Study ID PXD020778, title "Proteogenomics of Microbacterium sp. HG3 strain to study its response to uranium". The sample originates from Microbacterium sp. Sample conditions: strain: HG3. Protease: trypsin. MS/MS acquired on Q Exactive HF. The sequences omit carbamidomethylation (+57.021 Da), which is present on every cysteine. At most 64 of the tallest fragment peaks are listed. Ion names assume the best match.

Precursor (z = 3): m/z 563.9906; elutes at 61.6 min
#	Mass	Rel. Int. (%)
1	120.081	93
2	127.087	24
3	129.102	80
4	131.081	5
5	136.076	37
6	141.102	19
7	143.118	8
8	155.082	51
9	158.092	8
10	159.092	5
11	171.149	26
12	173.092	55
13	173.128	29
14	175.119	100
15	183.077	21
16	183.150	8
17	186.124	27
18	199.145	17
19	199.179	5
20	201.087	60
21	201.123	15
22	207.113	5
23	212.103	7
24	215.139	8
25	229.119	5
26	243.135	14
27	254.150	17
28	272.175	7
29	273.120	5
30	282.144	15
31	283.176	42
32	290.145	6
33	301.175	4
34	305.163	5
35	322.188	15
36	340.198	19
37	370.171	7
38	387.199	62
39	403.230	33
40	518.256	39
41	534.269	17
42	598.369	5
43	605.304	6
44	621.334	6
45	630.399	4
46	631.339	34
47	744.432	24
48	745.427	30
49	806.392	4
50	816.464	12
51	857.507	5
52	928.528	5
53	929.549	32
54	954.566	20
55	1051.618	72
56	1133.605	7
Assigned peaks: 175.12: y1; 290.15: y2; 403.23: y3; 518.26: y4; 631.34: y5; 744.43: y6; 857.51: y7; 954.57: y8; 1051.62: y9; 745.43: y14++; 201.09: b2; 158.09: y1-NH3; 273.12: y2-NH3; 183.08: b2-H2O; 282.14: b3-H2O; 621.33: b7-H2O; 928.53: b10-H2O; 173.09: a2; 127.09: int. GP-CO; 155.08: int. GP; 186.12: int. GK; 201.12: int. ID-CO; 212.10: int. GPG; 229.12: int. ID; 254.15: int. VGP; 283.18: int. PGK; 340.20: int. GPGK
Top hit: EAVGPGKPPILIDIDR
Confidence in the match: 0.99
Close rivals: n/a
PTMs: none; Molecular formula: C76H128N20O23; Calculated monoisotopic mass: 1688.9461 Da; Matched intensity: 58%; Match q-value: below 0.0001